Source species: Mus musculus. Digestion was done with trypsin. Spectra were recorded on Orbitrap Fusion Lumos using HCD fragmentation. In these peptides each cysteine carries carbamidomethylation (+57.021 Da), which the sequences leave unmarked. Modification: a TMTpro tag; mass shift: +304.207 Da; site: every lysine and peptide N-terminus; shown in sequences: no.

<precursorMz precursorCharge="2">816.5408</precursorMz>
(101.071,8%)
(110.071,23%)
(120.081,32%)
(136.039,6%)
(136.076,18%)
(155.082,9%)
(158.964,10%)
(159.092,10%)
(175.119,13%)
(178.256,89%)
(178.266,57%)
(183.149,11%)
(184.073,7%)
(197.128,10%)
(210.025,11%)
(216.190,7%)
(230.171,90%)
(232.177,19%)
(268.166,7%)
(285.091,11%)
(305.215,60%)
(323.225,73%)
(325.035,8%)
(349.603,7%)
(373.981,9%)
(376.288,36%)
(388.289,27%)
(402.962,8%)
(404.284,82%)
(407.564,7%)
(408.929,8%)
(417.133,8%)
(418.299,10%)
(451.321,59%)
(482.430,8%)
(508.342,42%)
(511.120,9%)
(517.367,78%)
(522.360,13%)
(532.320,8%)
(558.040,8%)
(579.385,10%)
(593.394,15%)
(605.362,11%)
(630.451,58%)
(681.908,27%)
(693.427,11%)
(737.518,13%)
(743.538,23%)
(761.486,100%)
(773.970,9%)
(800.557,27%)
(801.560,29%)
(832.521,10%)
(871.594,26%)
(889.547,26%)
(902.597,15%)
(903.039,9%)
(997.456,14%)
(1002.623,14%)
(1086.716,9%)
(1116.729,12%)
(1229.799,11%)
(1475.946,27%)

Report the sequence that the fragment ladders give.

With a charge of 2+, the precursor at m/z 816.5408 amounts to 1631.067 Da as a neutral molecule.

The y series is read from the C-terminus and starts from water plus a proton (19.018):
y1 451.321: +432.303 = K(+304.21)
y2 508.342: +57.021 = G
y? 761.486: +253.144 = possibly P + R (order not shown)
y? 832.521: +71.035 = A
y? 889.547: +57.026 = G
y? 1002.623: +113.076 = L/I
End of the y ladder to MH+: 629.45 = a gap (residues unknown)

Series: b; read from: N-terminus; start: a proton (1.007):
b1 404.284: +403.277 = V with the terminal +304.21
b2 517.367: +113.083 = L/I
b3 630.451: +113.084 = L/I
b4 743.538: +113.087 = L/I
b5 800.557: +57.019 = G
b6 871.594: +71.037 = A

The steps fix VLLLGA[253.144 Da]GK, where a mass stands for residues that they leave open. Mass does not tell L from I, so L stands for either.

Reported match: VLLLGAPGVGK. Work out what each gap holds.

PGV accounts for the 253.144 gap (calc. 253.143).
Its calculated mass is 1631.063 Da, and the precursor gives 1631.067.

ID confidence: almost certain, 99%
Annotated peaks:
451.321,y1
508.342,y2
761.486,y5
832.521,y6
889.547,y7
1002.623,y8
404.284,b1
517.367,b2
630.451,b3
743.538,b4
800.557,b5
871.594,b6
376.288,a1
305.215,intact tag